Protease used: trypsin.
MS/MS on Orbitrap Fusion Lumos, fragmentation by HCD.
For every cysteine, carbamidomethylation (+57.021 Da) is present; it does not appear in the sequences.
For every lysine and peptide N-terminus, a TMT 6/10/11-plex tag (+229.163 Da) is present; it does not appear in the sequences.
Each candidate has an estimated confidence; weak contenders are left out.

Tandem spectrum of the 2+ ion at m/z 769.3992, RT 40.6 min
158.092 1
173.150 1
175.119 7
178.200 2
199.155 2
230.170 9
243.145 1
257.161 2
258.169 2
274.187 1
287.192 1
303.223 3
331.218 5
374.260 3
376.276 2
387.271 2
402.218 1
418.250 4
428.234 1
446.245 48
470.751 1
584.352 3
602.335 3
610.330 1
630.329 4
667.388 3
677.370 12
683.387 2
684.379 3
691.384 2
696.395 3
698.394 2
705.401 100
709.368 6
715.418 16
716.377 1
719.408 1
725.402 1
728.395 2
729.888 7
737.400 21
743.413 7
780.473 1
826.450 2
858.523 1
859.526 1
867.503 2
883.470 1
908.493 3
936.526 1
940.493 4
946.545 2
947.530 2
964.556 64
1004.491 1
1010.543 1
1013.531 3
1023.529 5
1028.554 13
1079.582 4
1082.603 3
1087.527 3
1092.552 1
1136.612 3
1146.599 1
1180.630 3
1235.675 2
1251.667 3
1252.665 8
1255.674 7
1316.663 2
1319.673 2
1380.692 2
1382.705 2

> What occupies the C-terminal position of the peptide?
Arginine (R).

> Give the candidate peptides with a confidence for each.
1. TDPSIM[+15.9949]GGM[+15.9949]IVR - very high

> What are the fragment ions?
446.245 (b(2)) | 737.400 (precursor-CH4SO 2+) | 715.418 (a(5)) | 1028.554 (y(10)-CH4SO) | 230.170 (cleaved tag) | 743.413 (b(5)) | 175.119 (y(1)) | 331.218 (b(1)) | 630.329 (b(4)) | 418.250 (a(2)) | 940.493 (b(8)-CH4SO) | 584.352 (y(6)-CH4SO) | 303.223 (a(1)) | 1087.527 (b(9)-CH4SO) | 602.335 (a(4)) | 826.450 (b(6)-CH4SO) | 257.161 (y(2)-NH3) | 387.271 (y(3)) | 1092.552 (y(10)) | 428.234 (b(2)-H2O) | 274.187 (y(2)) | 158.092 (y(1)-NH3) | 1004.491 (b(8)) | 725.402 (b(5)-H2O) | 883.470 (b(7)-CH4SO)